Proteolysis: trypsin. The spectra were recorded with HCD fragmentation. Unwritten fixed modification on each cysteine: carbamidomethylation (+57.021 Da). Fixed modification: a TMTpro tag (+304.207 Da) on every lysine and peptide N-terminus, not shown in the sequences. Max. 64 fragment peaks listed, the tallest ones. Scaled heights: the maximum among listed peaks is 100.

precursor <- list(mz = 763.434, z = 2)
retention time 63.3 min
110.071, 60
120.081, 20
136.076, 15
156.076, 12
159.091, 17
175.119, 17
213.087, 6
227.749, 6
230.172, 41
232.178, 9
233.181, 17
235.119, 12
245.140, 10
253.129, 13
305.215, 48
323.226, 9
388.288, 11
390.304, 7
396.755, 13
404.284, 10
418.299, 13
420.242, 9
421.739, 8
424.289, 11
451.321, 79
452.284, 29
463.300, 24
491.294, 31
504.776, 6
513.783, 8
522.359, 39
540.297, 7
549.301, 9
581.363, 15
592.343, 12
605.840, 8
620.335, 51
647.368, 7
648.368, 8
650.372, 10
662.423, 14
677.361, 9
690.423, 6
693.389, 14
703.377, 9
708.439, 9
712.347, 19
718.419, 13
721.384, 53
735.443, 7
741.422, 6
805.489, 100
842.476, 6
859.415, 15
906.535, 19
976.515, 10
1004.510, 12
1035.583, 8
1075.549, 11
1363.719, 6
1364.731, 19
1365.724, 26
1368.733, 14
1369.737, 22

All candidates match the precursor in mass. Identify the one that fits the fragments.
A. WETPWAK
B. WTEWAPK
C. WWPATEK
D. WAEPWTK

Option A. Per candidate, the matched b and y ions number 11 for A, 7 for B, 5 for C and 4 for D.

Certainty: 0.99
Fragment annotation:
- 159.09: imm. W
- 305.22: intact tag
- 451.32: y1
- 463.30: a1
- 491.29: b1
- 522.36: y2
- 592.34: a2
- 620.34: b2
- 690.42: y3-18
- 693.39: a3
- 703.38: b3-18
- 708.44: y3
- 721.38: b3
- 805.49: y4
- 906.54: y5
- 976.52: a5
- 1004.51: b5
- 1035.58: y6
- 1075.55: b6